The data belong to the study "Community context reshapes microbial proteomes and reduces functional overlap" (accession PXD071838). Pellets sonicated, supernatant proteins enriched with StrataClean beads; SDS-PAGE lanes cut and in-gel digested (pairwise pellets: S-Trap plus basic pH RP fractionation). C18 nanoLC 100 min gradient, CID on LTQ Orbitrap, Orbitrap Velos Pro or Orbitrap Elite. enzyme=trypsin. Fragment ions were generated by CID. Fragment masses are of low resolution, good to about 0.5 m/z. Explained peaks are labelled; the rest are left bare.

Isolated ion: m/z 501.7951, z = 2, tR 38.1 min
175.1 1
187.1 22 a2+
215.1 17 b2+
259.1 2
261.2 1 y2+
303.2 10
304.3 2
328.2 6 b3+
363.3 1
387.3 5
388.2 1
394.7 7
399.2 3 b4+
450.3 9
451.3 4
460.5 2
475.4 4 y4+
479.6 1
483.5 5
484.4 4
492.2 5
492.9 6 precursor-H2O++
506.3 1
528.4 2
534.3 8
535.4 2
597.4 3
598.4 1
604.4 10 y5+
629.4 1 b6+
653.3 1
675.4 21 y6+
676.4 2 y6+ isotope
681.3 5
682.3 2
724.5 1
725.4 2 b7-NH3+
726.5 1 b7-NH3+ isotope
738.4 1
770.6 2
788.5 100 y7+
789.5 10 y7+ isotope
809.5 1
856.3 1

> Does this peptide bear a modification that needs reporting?
No, there is none to report.

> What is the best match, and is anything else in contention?
TILAETINK
Conf.: secure

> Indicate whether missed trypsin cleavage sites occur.
No, none.